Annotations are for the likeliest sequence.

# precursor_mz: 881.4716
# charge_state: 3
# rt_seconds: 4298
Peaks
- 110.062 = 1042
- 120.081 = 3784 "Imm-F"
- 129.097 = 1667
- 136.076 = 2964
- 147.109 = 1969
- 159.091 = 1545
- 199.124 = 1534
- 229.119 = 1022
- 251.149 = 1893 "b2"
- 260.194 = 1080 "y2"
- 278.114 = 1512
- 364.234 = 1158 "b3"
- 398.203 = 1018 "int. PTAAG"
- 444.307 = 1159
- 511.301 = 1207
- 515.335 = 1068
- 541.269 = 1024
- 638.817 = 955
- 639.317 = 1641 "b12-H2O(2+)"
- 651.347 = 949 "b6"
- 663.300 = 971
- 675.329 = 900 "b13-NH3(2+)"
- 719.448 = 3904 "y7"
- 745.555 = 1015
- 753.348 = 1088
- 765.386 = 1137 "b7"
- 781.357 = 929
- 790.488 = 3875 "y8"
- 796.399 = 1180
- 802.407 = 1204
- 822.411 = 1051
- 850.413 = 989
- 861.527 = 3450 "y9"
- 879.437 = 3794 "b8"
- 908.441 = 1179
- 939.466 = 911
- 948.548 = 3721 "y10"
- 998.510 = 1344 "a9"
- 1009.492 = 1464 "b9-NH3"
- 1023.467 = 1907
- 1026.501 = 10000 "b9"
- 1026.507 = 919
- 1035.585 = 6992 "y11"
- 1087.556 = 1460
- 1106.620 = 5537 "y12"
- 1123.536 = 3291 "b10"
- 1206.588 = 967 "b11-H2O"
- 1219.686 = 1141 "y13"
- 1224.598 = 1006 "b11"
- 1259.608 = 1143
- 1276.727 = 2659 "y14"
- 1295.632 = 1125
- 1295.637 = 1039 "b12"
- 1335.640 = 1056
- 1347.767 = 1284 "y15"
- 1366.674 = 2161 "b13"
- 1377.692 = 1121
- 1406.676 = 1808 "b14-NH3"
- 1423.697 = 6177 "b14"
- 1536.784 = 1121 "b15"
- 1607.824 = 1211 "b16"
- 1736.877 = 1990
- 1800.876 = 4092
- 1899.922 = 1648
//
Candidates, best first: {"LHIASENNFPTAAGLASSAAGFAALIK": 0.99}
Modified residues: none
Precursor mass error: +2.5 ppm
Share of listed intensity explained: 64%
Backbone bonds with an ion: 18 of 26
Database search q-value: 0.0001
Precursor neutral mass: 2641.393 Da
Order not fixed by the main ion series: L1-H2, A4-E6, G21-L25, I26-K27

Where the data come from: Protein digestion was performed with trypsin.